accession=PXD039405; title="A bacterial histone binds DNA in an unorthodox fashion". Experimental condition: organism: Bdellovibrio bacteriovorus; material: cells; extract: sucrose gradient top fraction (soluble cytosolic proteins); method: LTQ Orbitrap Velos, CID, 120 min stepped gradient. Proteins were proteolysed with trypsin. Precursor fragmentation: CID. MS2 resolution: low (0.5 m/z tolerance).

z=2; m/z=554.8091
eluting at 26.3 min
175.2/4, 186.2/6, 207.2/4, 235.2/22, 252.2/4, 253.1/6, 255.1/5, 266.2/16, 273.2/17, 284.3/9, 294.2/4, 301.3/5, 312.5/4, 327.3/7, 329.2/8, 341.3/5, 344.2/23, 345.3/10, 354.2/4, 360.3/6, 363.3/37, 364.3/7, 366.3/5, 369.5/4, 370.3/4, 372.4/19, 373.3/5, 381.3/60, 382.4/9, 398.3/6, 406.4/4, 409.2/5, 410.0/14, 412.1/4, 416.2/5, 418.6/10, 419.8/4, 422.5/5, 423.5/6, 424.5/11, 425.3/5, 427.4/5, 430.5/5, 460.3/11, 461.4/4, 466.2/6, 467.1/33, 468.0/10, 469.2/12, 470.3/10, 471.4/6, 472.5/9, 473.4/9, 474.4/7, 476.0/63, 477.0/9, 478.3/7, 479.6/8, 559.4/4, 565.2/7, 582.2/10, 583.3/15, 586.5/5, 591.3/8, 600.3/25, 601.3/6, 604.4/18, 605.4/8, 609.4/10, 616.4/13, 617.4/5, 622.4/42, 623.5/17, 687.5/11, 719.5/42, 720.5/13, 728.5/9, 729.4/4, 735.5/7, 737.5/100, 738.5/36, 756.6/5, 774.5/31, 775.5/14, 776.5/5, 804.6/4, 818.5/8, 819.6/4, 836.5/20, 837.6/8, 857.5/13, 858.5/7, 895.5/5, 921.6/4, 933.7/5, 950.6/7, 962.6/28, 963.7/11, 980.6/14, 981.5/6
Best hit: ASNVDLKPHK
ID confidence: confident
Alternative assignments: none
Monoisotopic mass: 1107.6037 Da; Error: -0.0 ppm; Intensity explained: 50%; Cleavages seen: 8 of 9; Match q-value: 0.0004; Protein: Homogentisate 1,2-dioxygenase (hmgA, Q6MIH3); Residues: 389-398; Organism: Bdellovibrio bacteriovorus; Measured neutral mass: 1107.604 Da; Order taken from the database: A1-S2
Peak labels: 737.5 (y6), 476.0 (y8(2+)), 381.3 (y3), 622.4 (y5), 363.3 (y3-H2O), 738.5 (y6 iso1), 962.6 (b9), 600.3 (b6), 344.2 (a4), 836.5 (y7), 372.4 (b4), 623.5 (y5 iso1), 273.2 (b3), 266.2 (y2-H2O), 583.3 (b6-NH3), 469.2 (b5-H2O), 963.7 (b9 iso1), 728.5 (b7), 382.4 (y3 iso1), 284.3 (y2), 837.6 (y7 iso1), 818.5 (y7-H2O), 950.6 (y8), 601.3 (b6 iso1), 255.1 (b3-H2O), 373.3 (b4 iso1), 354.2 (b4-H2O), 729.4 (b7 iso1), 819.6 (y7-H2O iso1)